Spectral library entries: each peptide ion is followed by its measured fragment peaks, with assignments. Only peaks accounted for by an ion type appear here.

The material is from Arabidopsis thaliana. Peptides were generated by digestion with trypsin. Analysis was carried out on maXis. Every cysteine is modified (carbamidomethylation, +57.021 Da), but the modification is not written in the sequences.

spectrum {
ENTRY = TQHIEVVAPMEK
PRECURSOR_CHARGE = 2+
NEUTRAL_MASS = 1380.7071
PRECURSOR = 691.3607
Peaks
(229.101;13) internal-PM
(243.134;8) internal-IE
(251.150;18) internal-HI
(258.145;22) y2-H2O
(276.156;30) y2
(349.164;18) b3-H2O
(358.144;13) internal-PME
(367.173;100) b3
(399.221;11) internal-EVVA
(407.196;18) y3
(480.257;33) b4
(504.249;95) y4
(575.288;62) y5
(576.807;16) y10 2+
(609.302;33) b5
(674.351;51) y6
(708.368;23) b6
(773.424;21) y7
(807.430;17) b7
(878.473;29) b8
(884.448;14) y8-H2O
(902.465;80) y8
(1015.551;45) y9
(1152.606;19) y10
(1235.604;12) b11
}
Confidence: high